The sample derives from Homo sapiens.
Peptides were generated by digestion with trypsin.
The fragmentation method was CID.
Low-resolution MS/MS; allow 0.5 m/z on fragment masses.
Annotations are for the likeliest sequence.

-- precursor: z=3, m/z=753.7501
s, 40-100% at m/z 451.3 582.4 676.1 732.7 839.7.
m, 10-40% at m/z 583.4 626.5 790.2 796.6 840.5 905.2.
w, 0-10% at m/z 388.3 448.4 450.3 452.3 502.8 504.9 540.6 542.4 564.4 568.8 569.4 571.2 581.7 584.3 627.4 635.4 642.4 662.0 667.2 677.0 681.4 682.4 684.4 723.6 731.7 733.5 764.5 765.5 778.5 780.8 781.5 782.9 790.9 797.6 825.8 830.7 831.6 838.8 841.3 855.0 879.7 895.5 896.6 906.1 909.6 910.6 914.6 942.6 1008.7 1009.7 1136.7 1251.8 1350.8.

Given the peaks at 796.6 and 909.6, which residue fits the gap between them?
The spacing of 113.0 matches leucine or isoleucine (L/I), whose residue mass is 113.1.

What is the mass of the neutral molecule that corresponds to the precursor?
First m/z − 1.00728, then × 3: 2258.228 Da.

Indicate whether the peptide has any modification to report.
Modified: yes (a TMTpro tag on the N-terminus and a TMTpro tag on K15).

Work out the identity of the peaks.
451.3 y(1), 582.4 y(2), 681.4 y(3), 796.6 y(4), 909.6 y(5), 635.4 b(4), 895.5 b(6), 1136.7 b(8), 1350.8 b(10), 676.1 b(10)++, 732.7 b(11)++, 790.2 b(12)++, 839.7 b(13)++, 905.2 b(14)++, 564.4 y(2)-H2O, 626.5 b(9)++ or y(8)++, 452.3 y(1) M+1, 583.4 y(2) M+1, 682.4 y(3) M+1, 797.6 y(4) M+1, 896.6 b(6) M+1, 910.6 y(5) M+1

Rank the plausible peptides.
(tmtpro)-GSSVEMLQDVIDVMK(tmtpro), 0.99

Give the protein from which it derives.
E3 ubiquitin-protein ligase TRIM22 (TRIM22, Q8IYM9), residues 243 to 257.